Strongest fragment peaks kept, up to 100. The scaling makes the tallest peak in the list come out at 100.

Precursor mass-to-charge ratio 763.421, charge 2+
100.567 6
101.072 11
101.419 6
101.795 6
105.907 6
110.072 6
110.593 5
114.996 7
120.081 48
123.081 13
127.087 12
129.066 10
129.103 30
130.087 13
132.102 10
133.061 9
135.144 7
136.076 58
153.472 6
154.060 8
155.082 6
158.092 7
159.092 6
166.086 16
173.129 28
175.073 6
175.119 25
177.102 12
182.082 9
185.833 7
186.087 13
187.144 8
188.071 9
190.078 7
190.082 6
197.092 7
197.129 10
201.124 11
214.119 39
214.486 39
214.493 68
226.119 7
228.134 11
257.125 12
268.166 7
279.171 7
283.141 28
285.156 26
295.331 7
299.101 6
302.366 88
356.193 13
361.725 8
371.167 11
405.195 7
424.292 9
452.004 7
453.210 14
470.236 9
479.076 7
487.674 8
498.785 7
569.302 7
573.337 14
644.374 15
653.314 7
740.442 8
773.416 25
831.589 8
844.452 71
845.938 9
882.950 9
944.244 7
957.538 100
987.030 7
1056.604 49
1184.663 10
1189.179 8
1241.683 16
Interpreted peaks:
- 175.119: y1 +R
- 573.337: y5
- 644.374: y6 +A
- 773.416: y7 +E
- 844.452: y8 +A
- 957.538: y9 +I
- 1056.604: y10 +V
- 1184.663: y11 +Q
- 1241.683: y12 +G
- 214.119: b2 +VN
- 285.156: b3 +A
- 470.236: b5 +GQ
- 569.302: b6 +V
- 158.092: y1-NH3
- 197.092: b2-NH3
- 453.210: b5-NH3
- 257.125: internal AGQ
- 356.193: internal AGQV
- 371.167: internal NAGQ
- 101.072: imm. Q
Proposed peptide: VNAGQVIAEAGLIDR
Certainty: high
PTMs: none; Chemical formula: C65H112N20O22; Theoretical neutral mass: 1524.8260 Da; Explained intensity: 37%; Bond coverage: 10 of 14; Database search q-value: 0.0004

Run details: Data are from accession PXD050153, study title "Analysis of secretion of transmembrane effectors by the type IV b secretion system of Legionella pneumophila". The sample derives from Legionella pneumophila. Proteins were digested with trypsin. Fragment spectra were generated by HCD and measured on Q Exactive.